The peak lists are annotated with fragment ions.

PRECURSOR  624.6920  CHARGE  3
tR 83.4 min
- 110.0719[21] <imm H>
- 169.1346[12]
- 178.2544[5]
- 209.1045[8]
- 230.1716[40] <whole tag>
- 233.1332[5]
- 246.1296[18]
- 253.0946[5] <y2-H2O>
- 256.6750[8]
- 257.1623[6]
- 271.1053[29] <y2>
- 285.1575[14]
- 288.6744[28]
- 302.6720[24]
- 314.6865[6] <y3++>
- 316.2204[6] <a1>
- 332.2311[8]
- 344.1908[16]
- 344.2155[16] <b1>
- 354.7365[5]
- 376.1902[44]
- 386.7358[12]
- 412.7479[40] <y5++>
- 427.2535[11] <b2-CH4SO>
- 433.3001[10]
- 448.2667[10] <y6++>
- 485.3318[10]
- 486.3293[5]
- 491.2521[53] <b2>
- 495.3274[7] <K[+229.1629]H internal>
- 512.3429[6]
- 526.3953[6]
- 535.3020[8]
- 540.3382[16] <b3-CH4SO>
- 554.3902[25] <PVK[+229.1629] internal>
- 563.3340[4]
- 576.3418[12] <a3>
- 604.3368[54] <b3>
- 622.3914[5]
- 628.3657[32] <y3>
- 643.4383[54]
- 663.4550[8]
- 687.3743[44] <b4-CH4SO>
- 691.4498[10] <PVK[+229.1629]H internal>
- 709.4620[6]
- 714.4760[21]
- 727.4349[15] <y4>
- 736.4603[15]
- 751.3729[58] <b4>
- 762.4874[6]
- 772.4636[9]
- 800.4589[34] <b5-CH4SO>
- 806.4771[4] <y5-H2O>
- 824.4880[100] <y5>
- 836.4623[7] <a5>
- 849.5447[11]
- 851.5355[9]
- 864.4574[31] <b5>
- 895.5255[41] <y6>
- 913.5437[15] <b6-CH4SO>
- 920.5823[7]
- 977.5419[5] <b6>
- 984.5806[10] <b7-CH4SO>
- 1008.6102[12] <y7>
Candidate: [+229.1629]-NM[+15.9949]IM[+15.9949]ILAPVK[+229.1629]HD
ID confidence: 0.99
Mods: a TMT 6/10/11-plex tag on the N-terminus, oxidation on M2, oxidation on M4 and a TMT 6/10/11-plex tag on K10
Elemental formula: C77[13C]8H144N18[15N]2O22S2
Monoisotopic mass: 1871.0415 Da
Precursor error: +6.8 ppm
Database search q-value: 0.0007
Protein's organism: Desulfitobacterium hafniense
Residues whose order the peaks leave open: H11-D12

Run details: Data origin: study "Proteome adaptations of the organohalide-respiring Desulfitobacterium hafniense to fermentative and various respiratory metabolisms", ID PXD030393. Species sampled: Desulfitobacterium hafniense DCB-2. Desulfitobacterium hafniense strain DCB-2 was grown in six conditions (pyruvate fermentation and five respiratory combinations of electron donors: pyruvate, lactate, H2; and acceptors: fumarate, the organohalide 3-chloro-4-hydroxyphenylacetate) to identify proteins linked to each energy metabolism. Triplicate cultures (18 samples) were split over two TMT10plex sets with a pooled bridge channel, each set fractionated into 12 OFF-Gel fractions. The proteins underwent trypsin digestion. MS instrument: Orbitrap Fusion Lumos | fragmentation: HCD.